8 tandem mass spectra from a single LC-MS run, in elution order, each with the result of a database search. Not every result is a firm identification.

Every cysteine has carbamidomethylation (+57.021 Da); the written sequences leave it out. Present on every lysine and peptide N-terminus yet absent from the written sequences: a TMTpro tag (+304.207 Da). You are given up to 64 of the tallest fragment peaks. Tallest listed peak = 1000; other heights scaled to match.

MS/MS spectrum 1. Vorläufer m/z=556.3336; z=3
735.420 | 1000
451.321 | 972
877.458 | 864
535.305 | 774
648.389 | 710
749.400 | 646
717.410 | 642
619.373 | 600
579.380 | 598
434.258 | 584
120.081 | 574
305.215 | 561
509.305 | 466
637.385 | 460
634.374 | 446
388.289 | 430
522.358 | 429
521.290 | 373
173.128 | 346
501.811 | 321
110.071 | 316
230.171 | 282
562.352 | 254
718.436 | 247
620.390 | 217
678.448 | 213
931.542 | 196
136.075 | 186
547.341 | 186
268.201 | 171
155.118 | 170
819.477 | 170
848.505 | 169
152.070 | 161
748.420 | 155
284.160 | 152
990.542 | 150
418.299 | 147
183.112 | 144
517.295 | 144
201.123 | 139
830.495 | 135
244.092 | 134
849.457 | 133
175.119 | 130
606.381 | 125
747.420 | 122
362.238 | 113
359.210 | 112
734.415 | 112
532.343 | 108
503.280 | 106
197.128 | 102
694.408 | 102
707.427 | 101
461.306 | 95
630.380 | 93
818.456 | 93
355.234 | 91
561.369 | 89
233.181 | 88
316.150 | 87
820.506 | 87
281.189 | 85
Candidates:
- ETLSLTVD(-18.01)AK 0.65
- ETLSLT(-18.01)VDAK 0.20
Protein match: Serine/threonine-protein phosphatase 6 regulatory subunit 3 (PPP6R3, Q5H9R7)
Fragment ions for the first candidate: intact tag = 305.22; b1 = 434.26; y1 = 451.32; b2-H2O = 517.30; y2 = 522.36; b2 = 535.31; y3 = 619.37; a3 = 620.39; b3-H2O = 630.38; b3 = 648.39; a4 = 707.43; b4-H2O = 717.41; y4 = 718.44; b4 = 735.42; a5 = 820.51; b5-H2O = 830.50; b5 = 848.51; b6-H2O = 931.54

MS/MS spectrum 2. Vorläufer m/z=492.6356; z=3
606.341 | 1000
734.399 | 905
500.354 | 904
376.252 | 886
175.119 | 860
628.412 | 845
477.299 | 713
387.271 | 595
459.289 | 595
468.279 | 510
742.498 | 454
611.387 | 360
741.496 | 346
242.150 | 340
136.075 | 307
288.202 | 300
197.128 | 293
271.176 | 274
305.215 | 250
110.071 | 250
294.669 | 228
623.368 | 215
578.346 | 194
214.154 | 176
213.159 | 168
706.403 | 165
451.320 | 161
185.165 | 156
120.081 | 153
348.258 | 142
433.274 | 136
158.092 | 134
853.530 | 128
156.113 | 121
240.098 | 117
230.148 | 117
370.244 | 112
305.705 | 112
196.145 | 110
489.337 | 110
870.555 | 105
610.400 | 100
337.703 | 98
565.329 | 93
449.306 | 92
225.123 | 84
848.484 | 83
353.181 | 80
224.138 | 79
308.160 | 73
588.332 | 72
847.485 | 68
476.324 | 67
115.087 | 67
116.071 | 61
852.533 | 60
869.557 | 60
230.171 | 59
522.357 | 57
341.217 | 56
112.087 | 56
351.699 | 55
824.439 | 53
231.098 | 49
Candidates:
- ATEQLQIVLR via the M+1 peak 0.99
Mods: only the fixed ones
Elemental formula: C59[13C]7H116N16[15N]2O19
Matched intensity: 75%
Protein match: Importin-4 (IPO4, Q8TEX9)
Fragment ions: imm(R-NH3) = 112.09; y1-NH3 = 158.09; y1 = 175.12; int. IV-CO = 185.17; int. IV = 213.16; int. QL-CO = 214.15; int. TE = 231.10; int. QL = 242.15; y2-NH3 = 271.18; y2 = 288.20; intact tag = 305.22; int. QIV = 341.22; a1 = 348.26; y3-NH3 = 370.24; b1 = 376.25; y3 = 387.27; a2 = 449.31; b2-H2O = 459.29; b2 = 477.30; y4 = 500.35; a3 = 578.35; b3-H2O = 588.33; b3 = 606.34; y5-NH3 = 611.39; y5 = 628.41; a4 = 706.40; b4 = 734.40; y6 = 741.50; y6 M+1 = 742.50; b5 = 847.49; b5 M+1 = 848.48; y7-NH3 = 852.53; y7-NH3 M+1 = 853.53; y7 = 869.56; y7 M+1 = 870.56

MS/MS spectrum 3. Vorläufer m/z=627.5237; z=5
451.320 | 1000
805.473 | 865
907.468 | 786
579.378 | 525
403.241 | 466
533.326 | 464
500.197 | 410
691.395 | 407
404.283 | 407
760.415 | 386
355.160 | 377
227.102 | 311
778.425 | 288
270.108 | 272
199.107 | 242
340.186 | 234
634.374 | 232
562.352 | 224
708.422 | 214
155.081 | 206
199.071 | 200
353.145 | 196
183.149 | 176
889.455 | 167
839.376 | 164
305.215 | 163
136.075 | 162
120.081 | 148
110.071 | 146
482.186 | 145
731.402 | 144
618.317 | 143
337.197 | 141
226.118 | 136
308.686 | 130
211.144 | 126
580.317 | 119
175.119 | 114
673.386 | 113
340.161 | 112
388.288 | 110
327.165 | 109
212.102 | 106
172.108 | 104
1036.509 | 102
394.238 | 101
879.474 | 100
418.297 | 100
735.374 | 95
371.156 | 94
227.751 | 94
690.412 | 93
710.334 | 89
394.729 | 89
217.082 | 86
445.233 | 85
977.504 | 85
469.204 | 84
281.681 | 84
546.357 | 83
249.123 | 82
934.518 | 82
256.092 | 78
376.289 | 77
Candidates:
- VETGSEPGDTEPLELGGPGAEPEQK via the M+2 peak 0.99
Mods: only the fixed ones
Elemental formula: C122[13C]14H217N29[15N]4O50
Matched intensity: 77%
Protein match: Hypoxia up-regulated protein 1 (HYOU1, Q9Y4L1)
Fragment ions: int. PG = 155.08; int. PL-CO = 183.15; int. SE-H2O = 199.07; int. EP-CO = 199.11; int. PL = 211.14; int. GGP = 212.10; int. SE = 217.08; int. PGA = 226.12; int. EP = 227.10; int. PGD = 270.11; y2-NH3²⁺ = 281.68; intact tag = 305.22; int. EPL = 340.19; int. PEQ = 355.16; int. GSEP = 371.16; a1 = 376.29; y4-H2O²⁺ = 394.24; y4-NH3²⁺ = 394.73; y4²⁺ = 403.24; b1 = 404.28; y1 = 451.32; int. PGDTE = 500.20; b2 = 533.33; y2-NH3 = 562.35; y2 = 579.38; y8²⁺ = 580.32; b3 = 634.37; b4-H2O = 673.39; y3-H2O = 690.41; b4 = 691.40; y3 = 708.42; b5-H2O = 760.42; b5 = 778.43; y4 = 805.47; a6 = 879.47; b6-H2O = 889.46; b6 = 907.47; y5 = 934.52

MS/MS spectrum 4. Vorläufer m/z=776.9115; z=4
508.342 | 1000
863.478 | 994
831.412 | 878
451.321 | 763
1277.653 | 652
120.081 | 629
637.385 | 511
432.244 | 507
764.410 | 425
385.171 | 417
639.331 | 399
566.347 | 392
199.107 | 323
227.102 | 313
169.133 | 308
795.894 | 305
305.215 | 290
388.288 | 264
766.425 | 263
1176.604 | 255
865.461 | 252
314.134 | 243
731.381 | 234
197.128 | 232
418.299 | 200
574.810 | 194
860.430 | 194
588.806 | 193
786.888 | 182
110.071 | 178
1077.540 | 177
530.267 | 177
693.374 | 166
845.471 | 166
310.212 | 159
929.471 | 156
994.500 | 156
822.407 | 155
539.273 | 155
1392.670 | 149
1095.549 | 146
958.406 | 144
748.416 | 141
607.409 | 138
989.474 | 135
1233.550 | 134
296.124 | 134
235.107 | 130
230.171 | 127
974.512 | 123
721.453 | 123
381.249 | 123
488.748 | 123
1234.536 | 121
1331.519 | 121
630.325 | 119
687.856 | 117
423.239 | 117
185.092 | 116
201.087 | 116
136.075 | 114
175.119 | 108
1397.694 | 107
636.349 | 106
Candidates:
- TETGATET(-18.01)VTPSEAPVLAAEPEADK 0.70
- TETGATETVT(-18.01)PSEAPVLAAEPEADK 0.10
- TETGATE(-18.01)TVTPSEAPVLAAEPEADK 0.05
Protein match: Thioredoxin domain-containing protein 5 (TXNDC5, Q8NBS9)
Fragment ions for the first candidate: int. TET(-18.01)-H2O = 296.12; intact tag = 305.22; int. PVL = 310.21; int. TET(-18.01) = 314.13; int. APVL = 381.25; int. ATET(-18.01) = 385.17; y5-H2O²⁺ = 423.24; y5²⁺ = 432.24; y1 = 451.32; y2 = 566.35; b3 = 636.35; y3 = 637.39; b4 = 693.37; y4-H2O = 748.42; b5 = 764.41; y4 = 766.43; y5-H2O = 845.47; y5 = 863.48; b6 = 865.46; y6-H2O = 974.51; b7 = 994.50; b8 = 1077.54; b9 = 1176.60; b10 = 1277.65

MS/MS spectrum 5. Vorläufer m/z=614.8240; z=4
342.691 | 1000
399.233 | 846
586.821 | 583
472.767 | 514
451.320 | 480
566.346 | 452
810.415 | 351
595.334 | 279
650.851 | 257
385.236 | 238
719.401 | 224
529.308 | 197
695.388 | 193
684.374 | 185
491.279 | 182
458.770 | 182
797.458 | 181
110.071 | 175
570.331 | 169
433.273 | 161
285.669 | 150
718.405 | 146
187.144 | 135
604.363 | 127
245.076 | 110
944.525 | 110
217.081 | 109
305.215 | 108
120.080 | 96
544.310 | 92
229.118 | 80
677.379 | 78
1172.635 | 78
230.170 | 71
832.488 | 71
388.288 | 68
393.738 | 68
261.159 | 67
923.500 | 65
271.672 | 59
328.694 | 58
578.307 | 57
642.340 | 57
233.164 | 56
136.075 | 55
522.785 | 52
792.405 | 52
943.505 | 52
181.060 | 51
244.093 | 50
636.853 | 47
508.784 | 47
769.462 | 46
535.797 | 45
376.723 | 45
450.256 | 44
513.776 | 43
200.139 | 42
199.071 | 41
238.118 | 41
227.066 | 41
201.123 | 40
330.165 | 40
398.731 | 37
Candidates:
- QHNIFLDQMTIDEDK via the M+1 peak 0.99
Mods: only the fixed ones
Elemental formula: C95[13C]14H173N23[15N]4O34S
Matched intensity: 72%
Protein match: Kinesin-like protein KIF11 (KIF11, P52732)
Fragment ions: imm(H) = 110.07; imm(F) = 120.08; int. LD-CO = 201.12; int. DE-CO = 217.08; int. DE-H2O = 227.07; int. LD = 229.12; int. IF-CO = 233.16; int. DQ = 244.09; int. DE = 245.08; int. IF = 261.16; b2²⁺ = 285.67; intact tag = 305.22; int. TID = 330.17; b3²⁺ = 342.69; b4²⁺ = 399.23; b1 = 433.27; y1 = 451.32; b5²⁺ = 472.77; b6²⁺ = 529.31; y2 = 566.35; b2 = 570.33; b7²⁺ = 586.82; b8²⁺ = 650.85; y3-H2O = 677.38; b3 = 684.37; y3 = 695.39; a4 = 769.46; y4-H2O = 792.41; b4 = 797.46; y4 = 810.42; y5 = 923.50; b5 = 944.53; b7 = 1172.64

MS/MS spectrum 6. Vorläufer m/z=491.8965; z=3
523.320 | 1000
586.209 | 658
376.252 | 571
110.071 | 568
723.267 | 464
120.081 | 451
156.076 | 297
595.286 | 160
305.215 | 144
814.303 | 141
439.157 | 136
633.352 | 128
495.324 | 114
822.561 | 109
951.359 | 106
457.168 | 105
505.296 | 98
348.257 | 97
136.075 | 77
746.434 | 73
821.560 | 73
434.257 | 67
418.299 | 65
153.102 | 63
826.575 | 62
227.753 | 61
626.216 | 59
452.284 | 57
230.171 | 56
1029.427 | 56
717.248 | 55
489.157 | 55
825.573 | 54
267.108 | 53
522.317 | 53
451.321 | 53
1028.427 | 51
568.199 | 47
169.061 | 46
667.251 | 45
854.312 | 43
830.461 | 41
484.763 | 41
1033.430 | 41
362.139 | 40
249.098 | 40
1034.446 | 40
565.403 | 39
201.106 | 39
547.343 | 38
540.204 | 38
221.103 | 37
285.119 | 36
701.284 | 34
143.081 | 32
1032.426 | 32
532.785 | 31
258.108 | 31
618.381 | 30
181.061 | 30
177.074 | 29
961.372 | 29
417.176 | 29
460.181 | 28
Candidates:
- AFPMPGFDEH with a sodium ion in place of a proton (+21.982 Da) (unlocalised) 0.90
Protein match: Serine hydroxymethyltransferase, mitochondrial (SHMT2, P34897)
Fragment ions: imm(H) = 110.07; imm(F) = 120.08; y1 = 156.08; y2-H2O = 267.11; y2 = 285.12; intact tag = 305.22; a1 = 348.26; y6²⁺ = 362.14; b1 = 376.25; int. PGFD(+21.98) = 439.16; a2 = 495.32; b2 = 523.32; int. PGFD(+21.98)E = 568.20; y5 = 626.22; int. PMPGFD(+21.98) = 667.25; y6 = 723.27; b5-H2O = 830.46; y7 = 854.31; y8 = 951.36

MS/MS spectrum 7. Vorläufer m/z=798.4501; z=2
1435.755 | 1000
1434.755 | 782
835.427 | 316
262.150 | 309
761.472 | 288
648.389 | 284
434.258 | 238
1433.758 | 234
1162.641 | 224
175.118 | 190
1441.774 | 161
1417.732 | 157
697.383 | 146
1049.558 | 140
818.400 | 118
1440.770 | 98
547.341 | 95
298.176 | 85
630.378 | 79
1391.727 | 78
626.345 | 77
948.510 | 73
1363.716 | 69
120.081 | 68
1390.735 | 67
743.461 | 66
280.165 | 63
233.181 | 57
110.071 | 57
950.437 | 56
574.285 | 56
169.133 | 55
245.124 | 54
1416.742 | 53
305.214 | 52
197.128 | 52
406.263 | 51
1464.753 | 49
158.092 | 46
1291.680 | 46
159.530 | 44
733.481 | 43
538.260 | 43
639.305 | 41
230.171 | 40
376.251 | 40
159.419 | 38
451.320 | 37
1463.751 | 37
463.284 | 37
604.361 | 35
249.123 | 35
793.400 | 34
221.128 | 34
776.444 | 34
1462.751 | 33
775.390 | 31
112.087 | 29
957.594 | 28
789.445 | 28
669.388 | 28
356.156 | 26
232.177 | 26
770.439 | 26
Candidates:
- EITIPVTFESR 0.99
Mods: only the fixed ones
Elemental formula: C66[13C]7H119N15[15N]2O22
Error: -2.2 ppm
Matched intensity: 44%
Protein match: Heat shock protein beta-1 (HSPB1, P04792)
Fragment ions: imm(R-NH3) = 112.09; imm(F) = 120.08; y1-NH3 = 158.09; y1 = 175.12; y2-NH3 = 245.12; y2 = 262.15; int. PVT-H2O = 280.17; int. PVT = 298.18; intact tag = 305.21; a1 = 406.26; b1 = 434.26; y4 = 538.26; b2 = 547.34; int. PVTFE = 574.29; b3-H2O = 630.38; y5 = 639.31; b3 = 648.39; b4-H2O = 743.46; b4 = 761.47; parent-H2O²⁺ = 789.45; y7-NH3 = 818.40; y7 = 835.43; y8 = 948.51; b6 = 957.59; y9 = 1049.56; y10 = 1162.64

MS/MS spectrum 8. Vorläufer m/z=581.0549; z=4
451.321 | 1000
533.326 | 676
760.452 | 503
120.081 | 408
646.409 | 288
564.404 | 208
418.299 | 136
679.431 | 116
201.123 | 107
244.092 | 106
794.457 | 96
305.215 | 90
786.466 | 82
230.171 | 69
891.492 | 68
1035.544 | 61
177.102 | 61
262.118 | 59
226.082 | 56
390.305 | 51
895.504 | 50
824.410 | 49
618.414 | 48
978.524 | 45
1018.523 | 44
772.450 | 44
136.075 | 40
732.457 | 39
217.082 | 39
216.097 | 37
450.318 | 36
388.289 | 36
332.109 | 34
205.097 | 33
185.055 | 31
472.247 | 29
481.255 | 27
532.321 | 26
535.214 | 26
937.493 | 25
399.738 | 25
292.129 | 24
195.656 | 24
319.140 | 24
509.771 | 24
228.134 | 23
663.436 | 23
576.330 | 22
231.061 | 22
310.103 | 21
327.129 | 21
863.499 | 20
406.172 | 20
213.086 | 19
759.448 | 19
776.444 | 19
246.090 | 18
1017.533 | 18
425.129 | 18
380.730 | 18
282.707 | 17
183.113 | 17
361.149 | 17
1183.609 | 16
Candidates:
- IDINMSGFNETDDLK via the M+1 peak 0.98
Mods: only the fixed ones
Elemental formula: C88[13C]14H164N20[15N]4O34S
Matched intensity: 83%
Protein match: Plastin-3 (PLS3, P13797)
Fragment ions: imm(F) = 120.08; int. GF-CO = 177.10; int. GF = 205.10; int. NE-CO = 216.10; int. TD = 217.08; int. NE-H2O = 226.08; int. IN = 228.13; int. DD = 231.06; int. NE = 244.09; int. NM = 246.09; int. FN = 262.12; y2²⁺ = 282.71; int. SGF = 292.13; intact tag = 305.22; int. GFN = 319.14; int. TDD = 332.11; a1 = 390.31; int. SGFN = 406.17; b1 = 418.30; y1 = 451.32; b2 = 533.33; y2 = 564.40; a3 = 618.41; b3 = 646.41; y3 = 679.43; a4 = 732.46; b4 = 760.45; y4-H2O = 776.44; y4 = 794.46; a5 = 863.50; b5 = 891.49; y5 = 895.50; b6 = 978.52; b7-H2O = 1017.53; b7-NH3 = 1018.52; b7 = 1035.54

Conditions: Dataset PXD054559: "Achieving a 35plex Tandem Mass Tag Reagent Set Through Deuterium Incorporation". Origin (species): Homo sapiens. Sample conditions: material: cells. Protease for the digest: trypsin. Fragmentation was carried out by HCD.